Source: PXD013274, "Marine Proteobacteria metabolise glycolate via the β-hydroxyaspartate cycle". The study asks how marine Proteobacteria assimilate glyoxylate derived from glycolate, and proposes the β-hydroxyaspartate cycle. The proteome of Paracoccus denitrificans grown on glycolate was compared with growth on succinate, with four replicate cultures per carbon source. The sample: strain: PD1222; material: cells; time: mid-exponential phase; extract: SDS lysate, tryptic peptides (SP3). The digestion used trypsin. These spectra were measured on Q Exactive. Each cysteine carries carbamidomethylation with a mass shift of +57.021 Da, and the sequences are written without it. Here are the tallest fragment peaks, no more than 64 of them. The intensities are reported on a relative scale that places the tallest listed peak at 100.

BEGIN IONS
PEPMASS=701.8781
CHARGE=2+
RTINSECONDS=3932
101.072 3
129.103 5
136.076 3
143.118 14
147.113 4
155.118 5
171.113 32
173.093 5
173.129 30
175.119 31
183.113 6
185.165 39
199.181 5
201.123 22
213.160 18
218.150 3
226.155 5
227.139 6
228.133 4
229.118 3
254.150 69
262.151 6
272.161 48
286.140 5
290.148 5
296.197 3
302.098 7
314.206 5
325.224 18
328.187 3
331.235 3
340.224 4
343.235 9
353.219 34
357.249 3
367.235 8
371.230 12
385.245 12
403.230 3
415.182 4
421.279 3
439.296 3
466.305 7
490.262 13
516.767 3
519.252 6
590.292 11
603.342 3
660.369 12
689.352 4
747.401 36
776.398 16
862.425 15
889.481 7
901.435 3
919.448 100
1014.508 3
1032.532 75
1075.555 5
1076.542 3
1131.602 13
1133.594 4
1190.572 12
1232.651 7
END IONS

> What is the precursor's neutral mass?
Taking the proton mass 1.00728 off the m/z and then multiplying by 2 gives 1401.742 Da.

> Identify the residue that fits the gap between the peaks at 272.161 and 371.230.
Measured gap 99.069 versus residue mass 99.068: a match to valine (V).

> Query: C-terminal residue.
Arginine, written R.

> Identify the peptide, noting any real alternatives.
VATVLGDSGISIDR
Match confidence: 0.99

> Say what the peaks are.
* 175.119 = y1 +R
* 290.148 = y2 +D
* 403.230 = y3 +I
* 490.262 = y4 +S
* 603.342 = y5 +I
* 660.369 = y6 +G
* 747.401 = y7 +S
* 862.425 = y8 +D
* 919.448 = y9 +G
* 1032.532 = y10 +L
* 516.767 = y10^2
* 1131.602 = y11 +V
* 1232.651 = y12 +T
* 171.113 = b2 +VA
* 272.161 = b3 +T
* 371.230 = b4 +V
* 901.435 = y9-H2O
* 254.150 = b3-H2O
* 353.219 = b4-H2O
* 466.305 = b5-H2O
* 143.118 = a2
* 343.235 = a4
* 173.093 = internal-AT
* 173.129 = internal-TV-CO
* 183.113 = internal-TV-H2O
* 201.123 = internal-TV
* 229.118 = internal-ID
* 286.140 = internal-LGD
* 296.197 = internal-TVL-H2O
* 314.206 = internal-TVL
* 385.245 = internal-ATVL
Probably mixed in: VLDGEIGQEMLAK, charge 2, m/z 701.86; its peaks: y1 147.113, b2 213.160, y2 218.150, b3 328.187, y3 331.235, y7 776.398, y8 889.481, y11 1190.572